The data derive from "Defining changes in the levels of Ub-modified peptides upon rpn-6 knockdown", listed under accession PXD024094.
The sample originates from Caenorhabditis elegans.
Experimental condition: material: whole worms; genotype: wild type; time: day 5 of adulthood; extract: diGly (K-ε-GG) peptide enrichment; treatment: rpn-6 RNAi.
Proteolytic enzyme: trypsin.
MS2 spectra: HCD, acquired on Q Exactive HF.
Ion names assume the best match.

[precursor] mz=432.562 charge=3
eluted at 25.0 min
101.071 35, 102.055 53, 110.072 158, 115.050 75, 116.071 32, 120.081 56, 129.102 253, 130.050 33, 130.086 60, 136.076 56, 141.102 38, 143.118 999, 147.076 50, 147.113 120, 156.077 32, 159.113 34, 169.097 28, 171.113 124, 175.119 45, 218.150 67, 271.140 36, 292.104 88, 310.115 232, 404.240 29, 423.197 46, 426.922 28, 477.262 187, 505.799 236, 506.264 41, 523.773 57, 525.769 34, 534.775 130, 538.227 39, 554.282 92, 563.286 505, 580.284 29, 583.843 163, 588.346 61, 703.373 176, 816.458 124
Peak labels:
| m/z | ion |
|---|---|
| 147.113 | y1 |
| 218.150 | y2 |
| 588.346 | y4 |
| 703.373 | y5 |
| 816.458 | y6 |
| 477.262 | y7^2 |
| 534.775 | y8^2 |
| 563.286 | y9^2 |
| 171.113 | b2 |
| 129.102 | y1-H2O |
| 130.086 | y1-NH3 |
| 525.769 | y8-H2O^2 |
| 554.282 | y9-H2O^2 |
| 143.118 | a2 |
| 310.115 | int GDH |
| 423.197 | int LGDH |
| 101.071 | imm(Q) |
| 110.072 | imm(H) |
Sequences that fit:
* GLGDHIDK[+114.0429]QAK: very high, 99%
Share of listed intensity explained: 73%
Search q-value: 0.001
From protein: Nascent polypeptide-associated complex subunit alpha (icd-2, Q86S66)
Location: 44-54
Taxon: Caenorhabditis elegans
Observed mass: 1294.664 Da
Peptide ends: one end was not made by the enzyme
Residues the ladder does not order: G1-L2, K8-Q9